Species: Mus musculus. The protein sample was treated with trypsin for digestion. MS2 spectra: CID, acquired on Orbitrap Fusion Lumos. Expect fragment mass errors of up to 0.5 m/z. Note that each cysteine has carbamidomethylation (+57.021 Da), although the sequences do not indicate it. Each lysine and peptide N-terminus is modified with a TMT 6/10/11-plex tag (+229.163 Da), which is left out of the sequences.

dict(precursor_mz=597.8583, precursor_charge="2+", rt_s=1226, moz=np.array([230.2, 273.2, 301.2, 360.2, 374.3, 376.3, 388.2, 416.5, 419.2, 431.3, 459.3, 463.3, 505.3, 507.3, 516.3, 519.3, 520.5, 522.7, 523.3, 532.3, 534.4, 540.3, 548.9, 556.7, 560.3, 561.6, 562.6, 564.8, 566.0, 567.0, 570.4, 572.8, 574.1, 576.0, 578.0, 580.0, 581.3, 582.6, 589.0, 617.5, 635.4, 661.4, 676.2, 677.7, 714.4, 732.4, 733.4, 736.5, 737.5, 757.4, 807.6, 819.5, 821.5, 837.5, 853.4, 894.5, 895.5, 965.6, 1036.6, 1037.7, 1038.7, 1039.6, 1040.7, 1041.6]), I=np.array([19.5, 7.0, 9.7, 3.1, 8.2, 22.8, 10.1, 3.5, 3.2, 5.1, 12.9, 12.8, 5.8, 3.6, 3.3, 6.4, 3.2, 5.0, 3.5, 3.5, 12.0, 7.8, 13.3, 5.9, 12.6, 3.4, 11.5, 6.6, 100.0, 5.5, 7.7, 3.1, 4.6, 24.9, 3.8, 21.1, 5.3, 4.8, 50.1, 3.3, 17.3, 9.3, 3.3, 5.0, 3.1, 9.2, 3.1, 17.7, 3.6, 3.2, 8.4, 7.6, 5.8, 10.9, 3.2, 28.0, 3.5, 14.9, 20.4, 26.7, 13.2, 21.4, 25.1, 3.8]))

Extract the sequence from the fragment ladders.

The 2+ precursor ion, m/z 597.8583, has neutral mass 1193.702 Da.

The y ions, taken from the C-terminus, build up from water plus a proton (19.018):
y1 376.3: +357.3 = K(+229.16)
y2 463.3: +87.0 = S
y3 534.4: +71.1 = A
y4 635.4: +101.0 = T
y5 736.5: +101.1 = T
y6 807.6: +71.1 = A
y7 894.5: +86.9 = S
Step from the final y ion to the whole peptide (MH+): 300.2 = A with the terminal +229.16

Reading from the N-terminal end, the b series starts at a proton (1.007):
b1 301.2: +300.2 = A with the terminal +229.16
b2 388.2: +87.0 = S
b3 459.3: +71.1 = A
b4 560.3: +101.0 = T
b5 661.4: +101.1 = T
b6 732.4: +71.0 = A
b7 819.5: +87.1 = S
Step from the last b ion to MH+ less water: 357.2 = K(+229.16)

The peptide ASATTASK is the match, with a theoretical mass of 1193.702 Da.

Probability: 0.99
Annotation: 273.2 -> a1; 301.2 -> b1; 360.2 -> a2; 376.3 -> y1; 388.2 -> b2; 431.3 -> a3; 459.3 -> b3; 463.3 -> y2; 516.3 -> y3-H2O; 532.3 -> a4; 534.4 -> y3; 560.3 -> b4; 589.0 -> p-H2O++; 635.4 -> y4; 661.4 -> b5; 714.4 -> b6-H2O; 732.4 -> b6; 733.4 -> b6 13C; 736.5 -> y5; 737.5 -> y5 13C; 807.6 -> y6; 819.5 -> b7; 894.5 -> y7; 895.5 -> y7 13C